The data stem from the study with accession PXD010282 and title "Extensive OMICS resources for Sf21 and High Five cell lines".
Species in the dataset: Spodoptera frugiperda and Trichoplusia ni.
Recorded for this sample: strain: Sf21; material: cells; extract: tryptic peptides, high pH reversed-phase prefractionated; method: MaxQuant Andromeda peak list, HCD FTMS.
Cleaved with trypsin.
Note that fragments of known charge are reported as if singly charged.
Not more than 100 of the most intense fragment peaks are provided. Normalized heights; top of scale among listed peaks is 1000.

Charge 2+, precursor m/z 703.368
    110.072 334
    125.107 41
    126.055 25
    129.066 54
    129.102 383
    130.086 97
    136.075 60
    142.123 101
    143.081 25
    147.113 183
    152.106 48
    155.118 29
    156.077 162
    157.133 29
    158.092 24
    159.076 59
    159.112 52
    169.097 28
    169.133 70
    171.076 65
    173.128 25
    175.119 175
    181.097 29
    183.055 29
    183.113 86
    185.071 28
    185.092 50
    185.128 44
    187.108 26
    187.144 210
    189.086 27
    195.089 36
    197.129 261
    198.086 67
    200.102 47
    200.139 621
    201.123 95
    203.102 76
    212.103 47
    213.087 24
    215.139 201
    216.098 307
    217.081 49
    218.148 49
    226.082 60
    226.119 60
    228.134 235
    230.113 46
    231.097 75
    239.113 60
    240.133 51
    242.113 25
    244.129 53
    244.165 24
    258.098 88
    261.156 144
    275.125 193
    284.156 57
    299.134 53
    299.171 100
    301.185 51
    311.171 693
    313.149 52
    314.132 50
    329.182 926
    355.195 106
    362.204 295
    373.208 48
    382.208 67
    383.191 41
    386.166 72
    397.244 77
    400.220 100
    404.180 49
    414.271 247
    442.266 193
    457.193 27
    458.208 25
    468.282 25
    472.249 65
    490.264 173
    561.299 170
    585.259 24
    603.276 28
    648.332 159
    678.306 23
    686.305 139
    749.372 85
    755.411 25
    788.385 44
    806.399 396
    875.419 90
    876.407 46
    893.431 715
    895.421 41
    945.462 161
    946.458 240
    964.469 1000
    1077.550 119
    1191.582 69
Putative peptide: LTNIASGTSAQTNK
ID confidence: possible
Could also be: ITNIASGTSAQTNK (possible)
Observed mass: 1404.721 Da
Matched peaks (first sequence):
ion	m/z
y1-H2O	129.10
y1-NH3	130.09
y1	147.11
int(IA-CO)	157.13
int(AS)	159.08
int(TS-H2O)	171.08
int(IA)	185.13
a2	187.14
int(TS)	189.09
b2-H2O	197.13
int(TN-H2O)	198.09
int(AQ)	200.10
int(NI-CO)	200.14
int(QT-H2O)	212.10
b2	215.14
int(TN)	216.10
int(NI)	228.13
int(QT)	230.11
y2-NH3	244.13
y2	261.16
int(NIA)	299.17
a3	301.19
b3-H2O	311.17
b3	329.18
y3	362.20
int(TNIA)	400.22
a4	414.27
b4	442.27
y4-H2O	472.25
y4	490.26
y5	561.30
y6	648.33
y8-H2O	788.39
y8	806.40
y9-H2O	875.42
y9-NH3	876.41
y9	893.43
y10-H2O	946.46
y10	964.47
y11	1077.55